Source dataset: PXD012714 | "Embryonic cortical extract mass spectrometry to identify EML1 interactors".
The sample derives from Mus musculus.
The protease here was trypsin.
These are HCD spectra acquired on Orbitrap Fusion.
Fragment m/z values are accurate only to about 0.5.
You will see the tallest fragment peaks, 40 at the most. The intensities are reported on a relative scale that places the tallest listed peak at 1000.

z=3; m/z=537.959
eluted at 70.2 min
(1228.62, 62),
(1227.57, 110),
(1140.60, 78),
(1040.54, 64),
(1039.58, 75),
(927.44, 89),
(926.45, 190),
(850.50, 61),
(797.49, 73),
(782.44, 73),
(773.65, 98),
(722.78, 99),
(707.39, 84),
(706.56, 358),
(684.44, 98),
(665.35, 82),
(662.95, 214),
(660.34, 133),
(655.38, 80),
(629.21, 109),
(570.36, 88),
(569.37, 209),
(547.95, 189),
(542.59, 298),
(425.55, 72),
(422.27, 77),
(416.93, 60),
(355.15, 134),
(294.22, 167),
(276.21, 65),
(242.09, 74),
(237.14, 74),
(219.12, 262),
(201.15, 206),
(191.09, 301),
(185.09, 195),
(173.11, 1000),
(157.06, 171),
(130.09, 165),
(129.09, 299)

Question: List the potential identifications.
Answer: SISPSTIEEVFFKK
How sure: 98%

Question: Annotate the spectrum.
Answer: 129.09 (y1-H2O); 173.11 (a2); 201.15 (b2); 422.27 (y3); 569.37 (y4); 570.36 (y4 M+1); 660.34 (b12-H2O^2); 662.95 (y11^2); 706.56 (y12^2); 797.49 (y6); 926.45 (y7); 927.44 (y7 M+1); 1039.58 (y8); 1140.60 (y9); 1227.57 (y10); 1228.62 (y10 M+1)

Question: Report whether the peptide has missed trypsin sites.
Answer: Yes, 1; the enzyme did not cut after K13.

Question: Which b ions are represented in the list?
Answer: b2.

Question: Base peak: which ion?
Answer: m/z 173.11 corresponds to a2, i.e. the first 2 residues (SI), charge 1+, minus CO.